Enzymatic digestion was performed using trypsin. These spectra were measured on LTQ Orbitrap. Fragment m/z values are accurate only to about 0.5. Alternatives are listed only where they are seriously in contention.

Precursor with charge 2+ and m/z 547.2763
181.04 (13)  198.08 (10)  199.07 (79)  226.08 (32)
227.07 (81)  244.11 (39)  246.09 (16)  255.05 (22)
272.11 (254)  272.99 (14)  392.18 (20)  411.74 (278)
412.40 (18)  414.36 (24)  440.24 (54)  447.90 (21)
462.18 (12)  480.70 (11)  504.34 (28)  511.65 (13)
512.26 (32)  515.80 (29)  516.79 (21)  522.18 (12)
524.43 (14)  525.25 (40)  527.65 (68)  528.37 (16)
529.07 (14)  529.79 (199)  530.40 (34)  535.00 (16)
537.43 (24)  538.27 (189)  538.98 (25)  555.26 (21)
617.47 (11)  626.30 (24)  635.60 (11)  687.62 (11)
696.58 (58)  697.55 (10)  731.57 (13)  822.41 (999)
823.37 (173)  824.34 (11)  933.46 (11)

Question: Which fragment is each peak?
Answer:
ion	m/z
a(2)	244.11
b(2)	272.11
y(3)	392.18
y(7)++	411.74
a(4)	440.24
y(4)	555.26
y(5)	626.30
y(7)	822.41
y(7) M+1	823.37

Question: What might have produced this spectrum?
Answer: (+57.02)-LTPVAYGC(+57.02)R - 0.85; alternatively other - 0.15

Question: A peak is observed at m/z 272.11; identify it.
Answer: The ion at m/z 272.11 is b(2), corresponding to the first 2 residues (LT), charge 1+.